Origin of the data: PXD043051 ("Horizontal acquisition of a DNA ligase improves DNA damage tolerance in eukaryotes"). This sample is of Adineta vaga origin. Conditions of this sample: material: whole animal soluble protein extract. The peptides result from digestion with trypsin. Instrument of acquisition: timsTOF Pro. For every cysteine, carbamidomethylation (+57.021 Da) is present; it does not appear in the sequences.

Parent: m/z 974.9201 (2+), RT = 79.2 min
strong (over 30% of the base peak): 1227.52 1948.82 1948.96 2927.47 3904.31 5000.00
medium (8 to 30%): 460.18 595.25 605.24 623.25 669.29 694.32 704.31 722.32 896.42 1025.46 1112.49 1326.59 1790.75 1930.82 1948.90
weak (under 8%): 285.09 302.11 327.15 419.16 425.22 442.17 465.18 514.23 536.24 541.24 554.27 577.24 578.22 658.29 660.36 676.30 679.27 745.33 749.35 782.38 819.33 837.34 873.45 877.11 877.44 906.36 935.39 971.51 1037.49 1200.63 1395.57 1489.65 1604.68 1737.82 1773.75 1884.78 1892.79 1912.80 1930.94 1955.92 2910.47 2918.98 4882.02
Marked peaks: y3 +FMK at 425.22, y4 +E at 554.27, y5 +D at 669.29, y6 +I at 782.38, y7 +N at 896.42, y8 +E at 1025.46, y9 +S at 1112.49, y10 +D at 1227.52, y11 +V at 1326.59, y12 +Y at 1489.65, y12++ at 745.33, y13 +D at 1604.68, y14 +W at 1790.75, b4 at 460.18, b5 +Y at 623.25, b6 +V at 722.32, b7 +D at 837.34, b12 at 1395.57, y14-NH3 at 1773.75, b3-H2O at 327.15, b4-H2O at 442.17, b5-H2O at 605.24, b6-H2O at 704.31, b7-H2O at 819.33, b8-H2O at 906.36, a5 at 595.25, a6 at 694.32, parent at 1948.82, internal WDY at 465.18
Proposed sequence: GTWDYVDSENIDEFMK, 95%
PTMs: none
Theoretical neutral mass: 1947.8197 Da
Error: +3.1 ppm
Cleavages seen: 12 of 15
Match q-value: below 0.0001
Observed mass: 1947.826 Da
Order not fixed by the main ion series: G1-T2, F14-K16